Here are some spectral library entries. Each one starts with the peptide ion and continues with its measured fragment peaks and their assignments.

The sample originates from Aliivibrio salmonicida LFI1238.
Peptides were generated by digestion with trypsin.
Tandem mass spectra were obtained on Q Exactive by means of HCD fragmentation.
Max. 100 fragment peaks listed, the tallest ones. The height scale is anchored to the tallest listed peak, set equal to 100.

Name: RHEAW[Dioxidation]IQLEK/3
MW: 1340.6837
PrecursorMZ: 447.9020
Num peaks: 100
101.071 49 imm. Q
102.055 61 imm. E
110.072 58 imm. H
112.087 9 imm. R-17
115.087 9
120.081 100
129.066 9
129.102 98 y1-18
130.086 69 y1-17
133.590 12
136.076 11
139.098 13
141.066 7
141.102 13
143.118 8
146.060 25
147.113 75 y1
147.587 24 b2^2
148.039 11
149.023 16
149.045 10
167.034 5
169.097 16
171.113 7
174.055 46
175.086 5
175.119 19
186.123 16
191.081 5
196.144 6
197.129 11
198.111 12
201.123 9
202.050 11
203.103 6 b3-18^2
212.109 40 b3^2
215.139 7
217.097 14
223.064 15
224.624 6
225.043 12
225.123 7
228.134 6
231.097 7
233.629 6
234.123 8
240.134 16
242.150 19
245.092 13
246.156 19
247.627 21 b4^2
249.098 6
256.141 9
258.145 37 y2-18
260.197 7
262.118 47
266.124 8
272.171 5
276.155 26 y2
277.141 9 b2-17
287.138 6
294.167 48 b2
304.164 6
316.165 11
342.664 16
343.015 7
347.656 6 b5-18^2
356.661 45 b5^2
359.028 14
361.025 41
371.193 6 internal QLE
375.223 12
379.718 6
380.220 8
389.239 18 y3
399.206 11
413.202 9 b6^2
415.242 10
421.715 13
423.209 18 b3
436.261 7
462.231 25
464.771 6
473.284 5
477.233 16 b7^2
494.246 15 b4
499.288 9 y4-18
500.271 18 y4-17
511.273 34
517.297 13 y4
528.801 6
533.268 38
602.349 8
630.384 14 y5
632.337 25
684.320 7 a5
712.314 36 b5
746.381 11
797.402 6 a6
825.397 8 b6
Confidence: 90%